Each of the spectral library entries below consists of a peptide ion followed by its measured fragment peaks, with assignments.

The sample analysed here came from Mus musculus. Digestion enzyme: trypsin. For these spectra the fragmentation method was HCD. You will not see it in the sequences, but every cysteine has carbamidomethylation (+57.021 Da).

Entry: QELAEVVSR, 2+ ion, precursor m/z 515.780
72.0815 194 immonium V
84.0450 124 immonium E-H2O
84.0814 204
86.0969 709 immonium L/I
87.0554 56
101.0711 137 a1
102.0552 107 immonium E
110.0716 355
115.0865 57
120.0806 145
129.1024 425
130.0864 147
136.0757 352
143.1174 76
147.1127 239
157.1334 60
158.0926 62 y1-NH3
171.1126 52
175.1190 406 y1
181.0966 58
183.1487 94
185.0921 65
187.1078 72
199.1802 61
201.0869 52
212.1029 144
213.0867 111
215.9563 181
223.1074 78
229.1173 68
230.1133 108 a2
240.0975 151 b2-H2O
258.1080 86 b2
262.1508 74 y2
264.0798 724
292.0745 771
302.8217 105
303.1766 58
309.0995 61
326.1710 68
354.1671 162 b3-NH3
361.2198 120 y3
400.2299 67
420.1334 811
425.2000 70 b4-NH3
427.3021 116
460.2869 192 y4
479.2748 78
480.2521 107
495.3268 57
497.2837 999
498.2802 251
506.7765 685 p-H2O++
523.3217 108
533.2143 81
577.2700 74
589.3301 253 y5
610.3671 306
660.3695 260 y6
661.3637 80
678.3298 53
721.3937 84
738.4268 229
773.4529 206 y7
P(correct): 99%